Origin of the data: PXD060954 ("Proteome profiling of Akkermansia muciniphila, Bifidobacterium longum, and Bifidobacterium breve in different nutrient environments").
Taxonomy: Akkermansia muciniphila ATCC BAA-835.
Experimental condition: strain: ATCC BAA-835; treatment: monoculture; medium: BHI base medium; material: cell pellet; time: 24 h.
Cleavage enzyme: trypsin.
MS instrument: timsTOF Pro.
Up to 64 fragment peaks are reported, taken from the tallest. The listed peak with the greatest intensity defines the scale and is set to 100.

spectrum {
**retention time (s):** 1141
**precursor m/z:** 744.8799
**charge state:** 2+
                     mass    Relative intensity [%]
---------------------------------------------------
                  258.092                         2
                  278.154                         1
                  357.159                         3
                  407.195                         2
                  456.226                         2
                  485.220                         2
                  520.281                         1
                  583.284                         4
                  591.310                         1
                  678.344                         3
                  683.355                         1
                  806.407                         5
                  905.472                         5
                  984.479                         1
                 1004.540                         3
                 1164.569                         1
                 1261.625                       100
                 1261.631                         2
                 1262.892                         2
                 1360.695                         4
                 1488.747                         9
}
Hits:
1. AGVPC[Carbamidomethyl]VVQSAIEMK: near certain, 99%
Modifications: carbamidomethylation on C5 | Elemental formula: C63H109N17O20S2 | Mass error: -1.6 ppm | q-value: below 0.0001 | Protein match: Uridylate kinase (pyrH, B2UKM0) | Organism: Akkermansia muciniphila | Precursor neutral mass: 1487.745 Da | Stretches of unproven order: A1-G2, M13-K14
Explained peaks: [(258.092, "int PC[Carbamidomethyl]"), (278.154, "y(2)"), (357.159, "int VPC[Carbamidomethyl]"), (407.195, "y(3)"), (456.226, "int VPC[Carbamidomethyl]V"), (485.220, "b(5)"), (520.281, "y(4)"), (591.310, "y(5)"), (678.344, "y(6)"), (683.355, "b(7)"), (806.407, "y(7)"), (905.472, "y(8)"), (1004.540, "y(9)"), (1164.569, "y(10)"), (1261.625, "y(11)"), (1360.695, "y(12)"), (1488.747, "p")]